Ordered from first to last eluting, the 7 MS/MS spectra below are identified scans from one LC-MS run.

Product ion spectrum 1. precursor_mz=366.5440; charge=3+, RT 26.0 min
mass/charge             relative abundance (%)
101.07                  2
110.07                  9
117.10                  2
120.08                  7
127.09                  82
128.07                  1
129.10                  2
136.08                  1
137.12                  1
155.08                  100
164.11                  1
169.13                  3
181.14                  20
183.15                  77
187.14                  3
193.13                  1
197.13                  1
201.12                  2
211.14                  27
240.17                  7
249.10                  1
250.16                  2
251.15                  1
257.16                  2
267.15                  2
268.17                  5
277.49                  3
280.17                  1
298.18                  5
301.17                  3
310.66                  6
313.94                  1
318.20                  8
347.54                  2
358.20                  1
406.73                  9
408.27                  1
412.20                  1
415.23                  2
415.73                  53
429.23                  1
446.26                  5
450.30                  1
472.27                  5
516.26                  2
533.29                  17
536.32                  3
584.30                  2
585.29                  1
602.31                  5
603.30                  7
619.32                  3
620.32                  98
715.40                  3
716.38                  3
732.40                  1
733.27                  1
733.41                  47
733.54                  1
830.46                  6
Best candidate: GPLPLSSQHR(+6.02)
Chance of being right: 0.99
Modifications: a heavy SILAC label on R10
Mass error: +1.5 ppm
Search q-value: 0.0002
Taxon: Homo sapiens
Neutral mass: 1096.610 Da
Annotation:
b2: 155.08
y5: 620.32
a2: 127.09
PL-CO internal: 183.15
y7++: 415.73
y6: 733.41
PL internal: 211.14
y1: 181.14
y4: 533.29
Imm-H: 110.07
y7-H2O++: 406.73
y2: 318.20
y5-NH3: 603.30
a3: 240.17
y7: 830.46
y5++: 310.66
y5-H2O: 602.31
b3: 268.17
PLS internal: 298.18
y3: 446.26
y8++: 472.27
y6-NH3: 716.38
y6-H2O: 715.40
y7+++: 277.49
y2-NH3: 301.17
y9+++: 347.54
Imm-Q: 101.07
LS internal: 201.12
y4-NH3: 516.26
b3-H2O: 250.16
y4++: 267.15
y1-NH3: 164.11
y3-NH3: 429.23
PLS-H2O internal: 280.17
y6-H2O++: 358.20

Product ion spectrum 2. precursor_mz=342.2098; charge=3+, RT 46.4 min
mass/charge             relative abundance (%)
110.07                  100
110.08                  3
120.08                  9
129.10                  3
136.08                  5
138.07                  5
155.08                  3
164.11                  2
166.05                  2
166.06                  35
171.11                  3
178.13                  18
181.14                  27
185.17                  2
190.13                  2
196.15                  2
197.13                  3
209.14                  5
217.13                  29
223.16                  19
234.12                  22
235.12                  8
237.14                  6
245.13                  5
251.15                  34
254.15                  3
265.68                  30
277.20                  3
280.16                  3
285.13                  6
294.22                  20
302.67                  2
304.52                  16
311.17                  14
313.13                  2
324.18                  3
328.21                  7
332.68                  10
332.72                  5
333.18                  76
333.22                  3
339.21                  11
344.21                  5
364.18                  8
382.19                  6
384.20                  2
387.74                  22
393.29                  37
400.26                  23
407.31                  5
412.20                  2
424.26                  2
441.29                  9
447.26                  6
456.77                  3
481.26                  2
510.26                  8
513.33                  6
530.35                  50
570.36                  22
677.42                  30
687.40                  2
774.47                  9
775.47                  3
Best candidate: LHPFHVIR(+6.02)
Chance of being right: 0.99
Modifications: a heavy SILAC label on R8
Mass error: +0.2 ppm
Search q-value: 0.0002
Neutral mass: 1023.608 Da
Annotation:
Imm-H: 110.07
y4: 530.35
y3: 393.29
b2: 251.15
y4++: 265.68
y5: 677.42
PF-CO internal: 217.13
y1: 181.14
y6++: 387.74
y2: 294.22
a2: 223.16
y7+++: 304.52
y5++: 339.21
Imm-F: 120.08
y6: 774.47
HP internal: 235.12
FH internal: 285.13
HPF internal: 382.19
HV internal: 237.14
HV-CO internal: 209.14
PF internal: 245.13
y2-NH3: 277.20
y1-NH3: 164.11
FHV internal: 384.20
PFHV internal: 481.26

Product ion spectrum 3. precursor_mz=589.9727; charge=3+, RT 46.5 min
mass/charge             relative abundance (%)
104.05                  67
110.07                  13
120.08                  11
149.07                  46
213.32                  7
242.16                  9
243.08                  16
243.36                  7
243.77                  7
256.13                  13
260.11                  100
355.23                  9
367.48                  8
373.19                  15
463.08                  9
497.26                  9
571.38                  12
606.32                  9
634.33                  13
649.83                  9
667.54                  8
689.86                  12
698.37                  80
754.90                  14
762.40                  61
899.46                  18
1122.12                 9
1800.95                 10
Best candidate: MQLPSAAGLHPTGHQSK(+8.01)
Chance of being right: 0.90
Modifications: a heavy SILAC label on K17
Mass error: -0.8 ppm
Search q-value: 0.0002
Taxon: Homo sapiens
Neutral mass: 1766.896 Da
Annotation:
b2: 260.11
y14++: 698.37
Imm-M: 104.05
y7: 762.40
y8: 899.46
b2-NH3: 243.08
b3: 373.19
y15++: 754.90
Imm-H: 110.07
PSA internal: 256.13
y14-NH3++: 689.86
y2: 242.16
y13++: 649.83
y12++: 606.32

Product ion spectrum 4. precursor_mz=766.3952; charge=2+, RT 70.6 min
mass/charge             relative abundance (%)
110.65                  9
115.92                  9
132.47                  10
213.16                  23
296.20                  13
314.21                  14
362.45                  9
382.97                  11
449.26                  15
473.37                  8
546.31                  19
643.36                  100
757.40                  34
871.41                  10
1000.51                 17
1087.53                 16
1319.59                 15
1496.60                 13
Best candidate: VLTMSGWNPPPGNR(+6.02)
Chance of being right: 0.99
Modifications: a heavy SILAC label on R14
Mass error: +3.3 ppm
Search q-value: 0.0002
Taxon: Homo sapiens
Neutral mass: 1530.776 Da
Annotation:
y6: 643.36
y7: 757.40
b2: 213.16
y5: 546.31
y9: 1000.51
y10: 1087.53
y4: 449.26
b3: 314.21
b3-H2O: 296.20
b8-H2O: 871.41

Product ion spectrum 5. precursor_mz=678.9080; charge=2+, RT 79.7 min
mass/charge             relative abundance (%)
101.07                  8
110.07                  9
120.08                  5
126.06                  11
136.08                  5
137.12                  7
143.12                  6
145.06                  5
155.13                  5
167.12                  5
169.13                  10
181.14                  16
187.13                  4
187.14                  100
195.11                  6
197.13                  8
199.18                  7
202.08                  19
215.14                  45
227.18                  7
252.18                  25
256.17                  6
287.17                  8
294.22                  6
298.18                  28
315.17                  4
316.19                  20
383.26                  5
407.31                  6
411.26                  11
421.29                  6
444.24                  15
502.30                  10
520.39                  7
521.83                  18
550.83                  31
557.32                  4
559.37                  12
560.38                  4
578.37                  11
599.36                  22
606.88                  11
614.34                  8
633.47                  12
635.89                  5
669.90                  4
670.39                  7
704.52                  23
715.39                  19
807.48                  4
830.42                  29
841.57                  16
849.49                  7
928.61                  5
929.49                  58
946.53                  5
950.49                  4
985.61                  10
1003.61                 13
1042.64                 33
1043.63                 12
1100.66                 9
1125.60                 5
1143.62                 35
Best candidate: SGGLGGSHALLLLR(+6.02)
Chance of being right: 0.99
Modifications: a heavy SILAC label on R14
Mass error: +2.5 ppm
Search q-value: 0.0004
Taxon: Homo sapiens
Neutral mass: 1355.801 Da
Annotation:
y10: 1042.64
y6: 704.52
b3: 202.08
y10++: 521.83
y1: 181.14
y7: 841.57
y5: 633.47
y12++: 606.88
y11++: 578.37
y9: 985.61
Imm-H: 110.07
a4: 287.17
prec-NH3++: 670.39
y4: 520.39
y2: 294.22
y3: 407.31
y7++: 421.29
b2: 145.06
y8: 928.61
prec-H2O++: 669.90
b11: 950.49
b4: 315.17

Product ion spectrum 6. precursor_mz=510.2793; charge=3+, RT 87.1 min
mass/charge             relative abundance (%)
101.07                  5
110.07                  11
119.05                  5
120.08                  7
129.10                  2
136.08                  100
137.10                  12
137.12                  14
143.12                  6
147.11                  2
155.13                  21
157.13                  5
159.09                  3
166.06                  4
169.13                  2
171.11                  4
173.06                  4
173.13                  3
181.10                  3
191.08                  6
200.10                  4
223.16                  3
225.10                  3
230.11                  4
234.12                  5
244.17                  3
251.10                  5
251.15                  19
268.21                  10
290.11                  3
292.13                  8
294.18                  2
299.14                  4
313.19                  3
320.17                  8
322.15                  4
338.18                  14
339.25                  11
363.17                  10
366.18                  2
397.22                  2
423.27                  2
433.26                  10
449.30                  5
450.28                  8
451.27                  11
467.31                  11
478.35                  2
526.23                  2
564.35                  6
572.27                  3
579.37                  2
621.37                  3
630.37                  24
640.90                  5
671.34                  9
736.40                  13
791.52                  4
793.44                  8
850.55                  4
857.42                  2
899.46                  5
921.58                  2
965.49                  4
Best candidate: LHSLLGDYYQAIK(+8.01)
Chance of being right: 0.99
Modifications: a heavy SILAC label on K13
Mass error: -1.0 ppm
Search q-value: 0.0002
Taxon: Homo sapiens
Neutral mass: 1527.816 Da
Annotation:
Imm-Y: 136.08
y5: 630.37
y1: 155.13
b2: 251.15
y1-H2O: 137.12
b3: 338.18
b7: 736.40
y4: 467.31
y3: 339.25
Imm-H: 110.07
b4: 451.27
YQA internal: 363.17
b4-H2O: 433.26
y2: 268.21
y4-NH3: 450.28
y6: 793.44
YQ internal: 292.13
b3-H2O: 320.17
LG-CO internal: 143.12
b5: 564.35
b8: 899.46
y4-H2O: 449.30
Imm-Q: 101.07
LG internal: 171.11
GD internal: 173.06
y8: 965.49
QA internal: 200.10
QAI internal: 313.19
HS internal: 225.10
a2: 223.16
b6: 621.37
y6++: 397.22
YYQA internal: 526.23
a4: 423.27

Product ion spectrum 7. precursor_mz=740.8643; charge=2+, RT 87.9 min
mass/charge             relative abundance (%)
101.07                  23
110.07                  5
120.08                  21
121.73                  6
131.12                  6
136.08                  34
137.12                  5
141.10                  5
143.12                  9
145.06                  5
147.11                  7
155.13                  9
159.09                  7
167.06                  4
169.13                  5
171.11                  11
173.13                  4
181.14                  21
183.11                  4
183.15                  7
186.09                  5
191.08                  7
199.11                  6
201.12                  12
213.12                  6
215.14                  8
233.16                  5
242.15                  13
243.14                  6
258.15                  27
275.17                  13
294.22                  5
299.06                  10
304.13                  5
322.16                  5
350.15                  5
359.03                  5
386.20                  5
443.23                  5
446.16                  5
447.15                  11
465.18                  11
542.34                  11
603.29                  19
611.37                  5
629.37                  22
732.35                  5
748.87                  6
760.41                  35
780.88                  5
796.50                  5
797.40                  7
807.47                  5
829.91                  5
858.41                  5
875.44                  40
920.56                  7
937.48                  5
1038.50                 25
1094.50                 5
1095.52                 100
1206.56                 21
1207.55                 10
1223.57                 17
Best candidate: SGLQGYDMSTFIR(+6.02)
Chance of being right: 0.99
Modifications: a heavy SILAC label on R13
Mass error: +1.1 ppm
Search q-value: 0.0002
Taxon: Homo sapiens
Neutral mass: 1479.714 Da
Annotation:
y9: 1095.52
y7: 875.44
y6: 760.41
Imm-Y: 136.08
b3: 258.15
y8: 1038.50
Imm-Q: 101.07
y5: 629.37
Imm-F: 120.08
y1: 181.14
y10-NH3: 1206.56
y10-H2O++: 603.29
LQ internal: 242.15
GL internal: 171.11
y4: 542.34
GL-CO internal: 143.12
prec-NH3++: 732.35
b4: 386.20
QG internal: 186.09
y2: 294.22
b5: 443.23
y7-NH3: 858.41
b2: 145.06

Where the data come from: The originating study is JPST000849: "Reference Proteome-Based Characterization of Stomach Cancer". Sample: Homo sapiens. Experimental condition: strain: SNU-1; material: cells; health: stomach cancer; fraction: fraction 7. enzyme=trypsin. Note that the data were acquired on Q Exactive with HCD fragmentation.